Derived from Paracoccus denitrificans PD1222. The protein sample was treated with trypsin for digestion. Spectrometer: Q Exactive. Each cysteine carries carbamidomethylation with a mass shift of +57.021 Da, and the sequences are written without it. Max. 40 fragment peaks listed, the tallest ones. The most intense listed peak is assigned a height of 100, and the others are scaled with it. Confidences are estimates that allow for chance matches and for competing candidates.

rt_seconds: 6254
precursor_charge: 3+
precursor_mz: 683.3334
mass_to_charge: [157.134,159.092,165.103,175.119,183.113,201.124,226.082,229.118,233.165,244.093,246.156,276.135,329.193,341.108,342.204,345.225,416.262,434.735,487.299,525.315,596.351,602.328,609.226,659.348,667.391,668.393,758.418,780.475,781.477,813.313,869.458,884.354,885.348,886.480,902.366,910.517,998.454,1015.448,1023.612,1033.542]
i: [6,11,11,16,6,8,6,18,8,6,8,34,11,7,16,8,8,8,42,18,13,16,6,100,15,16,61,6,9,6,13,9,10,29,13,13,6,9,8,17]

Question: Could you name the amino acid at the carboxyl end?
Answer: Arginine (R)

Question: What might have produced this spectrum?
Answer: ENDQSAWALFQVGDAAVAR [0.99]

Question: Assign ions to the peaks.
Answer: 159.092 is immonium W, 175.119 is y1, 226.082 is b2-H2O, 244.093 is b2, 246.156 is y2, 276.135 is int FQ, 341.108 is b3-H2O, 345.225 is y3, 416.262 is y4, 434.735 is y9-H2O²⁺, 487.299 is y5, 602.328 is y6, 659.348 is y7, 758.418 is y8, 813.313 is b7-H2O, 884.354 is b8-H2O, 886.480 is y9, 902.366 is b8, 1015.448 is b9, 1033.542 is y10
Likely interfering peptide: DLLLELAAPVPGR (2+, m/z 682.40): 229.118 is b2, 329.193 is y3, 342.204 is b3, 525.315 is y5, 596.351 is y6, 667.391 is y7, 780.475 is y8